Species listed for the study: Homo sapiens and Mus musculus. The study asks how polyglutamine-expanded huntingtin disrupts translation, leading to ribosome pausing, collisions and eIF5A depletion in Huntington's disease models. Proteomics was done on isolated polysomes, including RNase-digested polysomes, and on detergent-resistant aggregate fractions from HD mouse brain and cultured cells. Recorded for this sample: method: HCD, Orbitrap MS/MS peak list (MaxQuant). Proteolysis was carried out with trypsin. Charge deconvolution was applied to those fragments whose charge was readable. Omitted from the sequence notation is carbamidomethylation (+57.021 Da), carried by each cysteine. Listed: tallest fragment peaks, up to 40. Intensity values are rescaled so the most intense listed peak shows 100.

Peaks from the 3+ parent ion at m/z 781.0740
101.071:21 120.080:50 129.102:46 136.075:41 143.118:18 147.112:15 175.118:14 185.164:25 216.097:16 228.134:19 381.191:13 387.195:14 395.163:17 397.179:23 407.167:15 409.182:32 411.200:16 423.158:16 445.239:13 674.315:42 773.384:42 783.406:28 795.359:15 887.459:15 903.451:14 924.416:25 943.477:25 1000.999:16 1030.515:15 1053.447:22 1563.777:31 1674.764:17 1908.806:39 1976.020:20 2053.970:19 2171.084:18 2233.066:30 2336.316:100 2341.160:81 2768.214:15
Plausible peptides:
  GLGLDESGLAKQAASGLVGQENAR: fairly confident
PTMs: none
Share of listed intensity explained: 25%
Measured neutral mass: 2340.200 Da
Peak annotations: Imm-Q at 101.071 | a2 at 143.118 | y1 at 175.118 | ASG internal at 216.097 | b3 at 228.134 | y7 2+ at 387.195 | y6 at 674.315 | y7 at 773.384 | y19 2+ at 943.477 | y20 2+ at 1000.999 | y10 at 1030.515 | y22 at 2171.084